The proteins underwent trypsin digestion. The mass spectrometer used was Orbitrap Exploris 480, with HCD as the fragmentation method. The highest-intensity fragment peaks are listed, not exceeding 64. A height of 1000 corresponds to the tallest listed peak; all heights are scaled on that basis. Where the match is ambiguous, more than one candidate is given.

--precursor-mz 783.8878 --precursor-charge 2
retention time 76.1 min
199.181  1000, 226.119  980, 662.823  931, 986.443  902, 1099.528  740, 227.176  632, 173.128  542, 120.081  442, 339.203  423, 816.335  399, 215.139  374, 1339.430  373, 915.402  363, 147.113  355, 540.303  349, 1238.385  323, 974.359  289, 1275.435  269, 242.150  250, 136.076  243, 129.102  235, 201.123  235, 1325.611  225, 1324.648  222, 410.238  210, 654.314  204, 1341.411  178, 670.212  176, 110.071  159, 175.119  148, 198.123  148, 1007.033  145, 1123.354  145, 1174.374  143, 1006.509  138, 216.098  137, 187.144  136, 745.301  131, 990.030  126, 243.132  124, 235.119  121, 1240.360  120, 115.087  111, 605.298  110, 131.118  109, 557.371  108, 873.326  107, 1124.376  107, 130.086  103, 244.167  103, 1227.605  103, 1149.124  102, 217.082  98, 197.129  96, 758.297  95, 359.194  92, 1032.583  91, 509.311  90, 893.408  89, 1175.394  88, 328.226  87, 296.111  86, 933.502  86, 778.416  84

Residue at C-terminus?
K, lysine.

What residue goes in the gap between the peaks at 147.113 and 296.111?
They sit 148.998 apart, and that matches cysteine (C) with methylthio (MMTS) blocking (residue mass 148.997).

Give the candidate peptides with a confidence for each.
LEPQIAVANTYAC[Methylthio]K (prob. 99%)

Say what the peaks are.
662.823 = y12++, 986.443 = y9, 1099.528 = y10, 339.203 = internal PQI, 816.335 = y7, 215.139 = a2, 915.402 = y8, 147.113 = y1, 242.150 = internal AVA, 136.076 = imm(Y), 129.102 = y1-H2O, 1324.648 = y12, 410.238 = internal PQIA, 654.314 = y12-NH3++, 745.301 = y6, 243.132 = b2, 605.298 = y11-H2O++, 130.086 = y1-NH3, 1227.605 = y11, 509.311 = internal PQIAV, 296.111 = y2

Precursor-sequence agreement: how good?
Error in ppm: +1.8 (calculated m/z 783.8864).

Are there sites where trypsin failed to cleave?
Count: 0.

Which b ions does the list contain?
b2.

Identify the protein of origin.
Perilipin (Plin2, A0A8I6AJ35), residues 105 to 118 (shared; other genes: 1).